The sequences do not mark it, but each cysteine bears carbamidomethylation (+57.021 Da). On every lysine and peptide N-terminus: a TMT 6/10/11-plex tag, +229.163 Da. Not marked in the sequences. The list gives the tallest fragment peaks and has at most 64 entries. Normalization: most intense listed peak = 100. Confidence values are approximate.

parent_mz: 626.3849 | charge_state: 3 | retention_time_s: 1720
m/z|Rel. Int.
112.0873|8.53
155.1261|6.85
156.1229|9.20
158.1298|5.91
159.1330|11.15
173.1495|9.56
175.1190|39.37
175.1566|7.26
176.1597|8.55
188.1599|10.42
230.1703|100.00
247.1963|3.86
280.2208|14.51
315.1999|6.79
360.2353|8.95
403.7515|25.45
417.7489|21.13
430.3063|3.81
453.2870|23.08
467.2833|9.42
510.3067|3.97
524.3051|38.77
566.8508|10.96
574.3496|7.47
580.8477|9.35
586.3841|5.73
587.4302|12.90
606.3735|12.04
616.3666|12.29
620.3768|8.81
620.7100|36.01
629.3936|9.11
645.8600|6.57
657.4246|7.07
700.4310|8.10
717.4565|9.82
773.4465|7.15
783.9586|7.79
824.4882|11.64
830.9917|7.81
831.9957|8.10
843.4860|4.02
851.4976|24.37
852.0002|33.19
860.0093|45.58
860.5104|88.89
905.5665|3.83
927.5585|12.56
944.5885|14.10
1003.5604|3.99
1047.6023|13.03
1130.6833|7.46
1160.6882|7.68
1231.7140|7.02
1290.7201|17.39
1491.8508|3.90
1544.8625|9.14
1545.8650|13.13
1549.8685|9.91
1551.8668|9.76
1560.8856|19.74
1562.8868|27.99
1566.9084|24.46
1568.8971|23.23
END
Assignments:
175.1190  y1 +R
717.4565  y4 +ANK
944.5885  y6 +NL
1130.6833  y8 +SV
1290.7201  y9 +C
645.8600  y9²⁺
587.4302  b1 +K
417.7489  b3²⁺ +CS
467.2833  b4²⁺ +V
1047.6023  b5 +N
524.3051  b5²⁺
1160.6882  b6 +L
580.8477  b6²⁺
1231.7140  b7 +A
616.3666  b7²⁺
629.3936  y3-NH3
315.1999  y3-NH3²⁺
700.4310  y4-NH3
927.5585  y6-NH3
620.3768  precursor-H2O³⁺
620.7100  precursor-NH3³⁺
112.0873  immonium R-NH3
230.1703  intact tag
Best match: KCSVNLANKR
ID confidence: very high
Modified residues: only the fixed ones
Molecular formula: C72[13C]12H148N21[15N]3O21S
Error: +2.3 ppm
Backbone bonds with an ion: 8 of 9
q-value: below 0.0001
Species: Mus musculus
Residues the ladder does not order: N8-K9

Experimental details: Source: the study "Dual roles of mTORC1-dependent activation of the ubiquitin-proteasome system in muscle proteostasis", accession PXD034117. The specimen is from Mus musculus. The sample: material: skeletal muscle. Protease used: trypsin. Measurements were performed with Q Exactive HF as the instrument.